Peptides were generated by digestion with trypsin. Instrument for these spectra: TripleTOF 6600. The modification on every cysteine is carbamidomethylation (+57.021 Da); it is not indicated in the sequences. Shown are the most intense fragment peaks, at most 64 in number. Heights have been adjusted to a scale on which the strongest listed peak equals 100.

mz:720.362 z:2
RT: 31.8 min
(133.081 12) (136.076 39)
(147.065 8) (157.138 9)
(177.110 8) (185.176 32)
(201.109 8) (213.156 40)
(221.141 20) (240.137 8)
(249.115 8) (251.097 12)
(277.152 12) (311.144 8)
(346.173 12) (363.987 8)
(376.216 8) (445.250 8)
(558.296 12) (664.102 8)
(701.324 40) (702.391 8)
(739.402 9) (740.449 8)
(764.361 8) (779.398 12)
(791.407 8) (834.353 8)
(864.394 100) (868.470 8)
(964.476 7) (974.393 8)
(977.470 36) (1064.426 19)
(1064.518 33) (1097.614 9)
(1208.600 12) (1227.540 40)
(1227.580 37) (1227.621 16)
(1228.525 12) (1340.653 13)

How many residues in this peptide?
11 amino acid residues.

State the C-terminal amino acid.
R, that is, arginine.

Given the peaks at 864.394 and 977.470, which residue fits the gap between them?
The match is leucine or isoleucine (L/I): gap 113.076, residue mass 113.084.

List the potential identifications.
VLYSIYSFYER
Estimated confidence: high, 99%
Other possibilities: none found

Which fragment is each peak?
y5 = 701.324 | y6 = 864.394 | y7 = 977.470 | y8 = 1064.518 | y9 = 1227.580 | y10 = 1340.653 | b2 = 213.156 | b3 = 376.216 | b6 = 739.402 | b4-H2O = 445.250 | LY internal = 277.152 | imm. Y = 136.076

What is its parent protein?
Uncharacterized protein (X801_08112, A0A1S8WNJ9), residues 331 to 341.

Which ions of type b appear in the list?
b2, b3 and b6.